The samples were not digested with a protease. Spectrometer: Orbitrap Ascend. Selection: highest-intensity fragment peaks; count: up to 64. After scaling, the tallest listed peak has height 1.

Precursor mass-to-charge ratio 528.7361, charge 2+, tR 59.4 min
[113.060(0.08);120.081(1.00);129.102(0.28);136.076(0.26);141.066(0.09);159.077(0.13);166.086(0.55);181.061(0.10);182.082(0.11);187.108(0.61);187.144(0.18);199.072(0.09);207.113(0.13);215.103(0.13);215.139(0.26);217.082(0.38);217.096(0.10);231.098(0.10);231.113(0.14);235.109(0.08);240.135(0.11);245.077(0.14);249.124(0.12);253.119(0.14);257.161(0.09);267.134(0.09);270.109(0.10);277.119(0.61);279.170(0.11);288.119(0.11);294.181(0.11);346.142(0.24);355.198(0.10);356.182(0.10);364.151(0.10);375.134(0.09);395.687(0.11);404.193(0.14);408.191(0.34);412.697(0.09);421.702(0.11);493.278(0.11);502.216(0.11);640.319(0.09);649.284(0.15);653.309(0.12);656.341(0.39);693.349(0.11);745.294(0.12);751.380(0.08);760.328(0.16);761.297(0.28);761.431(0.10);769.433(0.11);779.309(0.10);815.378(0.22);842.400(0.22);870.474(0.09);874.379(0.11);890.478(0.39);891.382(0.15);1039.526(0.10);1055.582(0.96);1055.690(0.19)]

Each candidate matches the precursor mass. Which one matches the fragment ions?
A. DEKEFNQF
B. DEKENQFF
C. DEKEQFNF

Result: A, DEKEFNQF. Matching the b and y ions to the spectrum gives 6 for A, 4 for B and 4 for C.

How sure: good
Peak annotations:
120.081 imm. F
166.086 y1
217.082 a2
245.077 b2
277.119 y2-NH3
408.191 y3
502.216 b4
649.284 b5
891.382 b7
Looks chimeric with: DVMAHVHTF [z=2] - b2 215.103, y2 267.134, b3 346.142, y3 404.193, y5 640.319, b6 653.309, y7 842.400